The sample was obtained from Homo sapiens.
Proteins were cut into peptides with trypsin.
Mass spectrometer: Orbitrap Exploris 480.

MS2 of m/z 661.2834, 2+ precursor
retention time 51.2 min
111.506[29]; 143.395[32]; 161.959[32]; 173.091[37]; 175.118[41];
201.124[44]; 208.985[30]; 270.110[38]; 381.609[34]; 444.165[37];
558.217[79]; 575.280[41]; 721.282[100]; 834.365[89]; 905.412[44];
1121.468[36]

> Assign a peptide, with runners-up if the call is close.
AEDTAIYYC(+45.99)AR
Probability correct: 0.99

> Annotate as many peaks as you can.
173.091 → a2
175.118 → y1
558.217 → y4
721.282 → y5
834.365 → y6
905.412 → y7
1121.468 → y9

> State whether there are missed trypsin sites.
No, none.

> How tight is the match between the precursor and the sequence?
The computed m/z is 661.2812; the error is therefore +3.3 ppm.

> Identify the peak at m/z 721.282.
The annotation at m/z 721.282 is y5, which stands for the last 5 residues (YYCAR), charge 1+.

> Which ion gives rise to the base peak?
m/z 721.282 corresponds to y5, i.e. the last 5 residues (YYCAR), charge 1+.